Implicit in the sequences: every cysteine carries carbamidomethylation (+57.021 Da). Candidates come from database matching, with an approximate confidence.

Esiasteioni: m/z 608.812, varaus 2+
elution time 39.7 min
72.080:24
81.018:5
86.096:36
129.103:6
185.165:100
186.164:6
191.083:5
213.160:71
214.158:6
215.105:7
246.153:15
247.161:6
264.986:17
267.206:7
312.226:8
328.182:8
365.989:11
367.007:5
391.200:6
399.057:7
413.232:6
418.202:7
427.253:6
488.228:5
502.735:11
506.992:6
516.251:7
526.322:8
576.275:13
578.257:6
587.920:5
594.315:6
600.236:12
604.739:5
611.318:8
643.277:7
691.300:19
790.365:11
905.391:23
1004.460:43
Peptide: IVVDVDASGDAR
Match confidence: near certain
PTMs: none; Chemical formula: C50H85N15O20; Bond coverage: 7 of 11; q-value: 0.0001; From protein: Transmembrane glycoprotein / HTH domain protein (HFX_2039, I3R671); Species: Haloferax mediterranei; Precursor neutral mass: 1215.609 Da; Stretches of unproven order: I1-V2, A7-S8, G9-D10, A11-R12
Peak identities: 72.080 (V immonium), 86.096 (L/I immonium), 185.165 (a2), 213.160 (b2), 246.153 (y2), 312.226 (b3), 418.202 (y4), 427.253 (b4), 502.735 (y10++), 526.322 (b5), 576.275 (y6), 691.300 (y7), 790.365 (y8), 905.391 (y9), 1004.460 (y10)

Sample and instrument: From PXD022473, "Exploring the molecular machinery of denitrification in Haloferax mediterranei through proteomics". In terms of species, the sample is from Haloferax mediterranei ATCC 33500. Sample details: strain: R-4 (ATCC 33500); material: membrane fraction (detergent micelles); genotype: wild type; treatment: anaerobic with 50 mM nitrate (denitrifying); time: 6 days anaerobic incubation; medium: 20% salt water with 0.5% yeast extract; extract: Triton X-100 solubilised membrane proteins; method: reversed-phase peptide LC, positive ESI QTOF, Auto MS/MS. Digestion enzyme: trypsin. Fragmentation: CID.